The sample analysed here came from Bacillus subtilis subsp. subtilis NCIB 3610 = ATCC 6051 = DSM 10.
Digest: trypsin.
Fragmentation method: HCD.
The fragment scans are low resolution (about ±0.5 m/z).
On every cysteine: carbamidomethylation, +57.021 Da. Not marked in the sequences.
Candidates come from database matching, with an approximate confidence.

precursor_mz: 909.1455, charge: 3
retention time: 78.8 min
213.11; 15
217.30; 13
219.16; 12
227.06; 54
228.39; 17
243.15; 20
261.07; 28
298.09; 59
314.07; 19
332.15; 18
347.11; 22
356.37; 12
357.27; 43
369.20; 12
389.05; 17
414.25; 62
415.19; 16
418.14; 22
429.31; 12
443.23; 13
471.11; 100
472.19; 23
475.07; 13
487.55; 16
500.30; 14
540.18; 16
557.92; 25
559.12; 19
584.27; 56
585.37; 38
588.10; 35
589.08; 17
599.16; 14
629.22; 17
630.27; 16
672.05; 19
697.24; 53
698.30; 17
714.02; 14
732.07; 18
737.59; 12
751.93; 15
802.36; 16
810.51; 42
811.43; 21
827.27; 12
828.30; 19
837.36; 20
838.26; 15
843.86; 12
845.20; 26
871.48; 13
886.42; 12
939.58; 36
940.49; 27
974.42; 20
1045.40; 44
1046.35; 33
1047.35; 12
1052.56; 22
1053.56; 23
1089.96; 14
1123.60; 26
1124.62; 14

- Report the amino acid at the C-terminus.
  Lysine, K.

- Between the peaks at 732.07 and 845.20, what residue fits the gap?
  Spacing 113.13 -> leucine or isoleucine (L/I), residue mass 113.08.

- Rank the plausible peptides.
  M[+15.9949]AQAGIGSIEAPEAMEALELLLGGPLK
Estimated confidence: 99%

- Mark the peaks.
  357.27 [y3], 414.25 [y4], 471.11 [y5], 584.27 [y6], 697.24 [y7], 810.51 [y8], 939.58 [y9], 1052.56 [y10], 1123.60 [y11], 219.16 [b2], 347.11 [b3], 418.14 [b4], 475.07 [b5], 588.10 [b6], 732.07 [b8], 845.20 [b9], 974.42 [b10], 1045.40 [b11], 672.05 [b14^2], 737.59 [b15^2], 837.36 [b17^2], 243.15 [y2-NH3], 827.27 [b9-H2O], 828.30 [b9-NH3 or b17-H2O^2], 415.19 [y4 iso1], 472.19 [y5 iso1], 589.08 [b6 iso1], 698.30 [y7 iso1], 811.43 [y8 iso1], 940.49 [y9 iso1], 1046.35 [b11 iso1], 1124.62 [y11 iso1]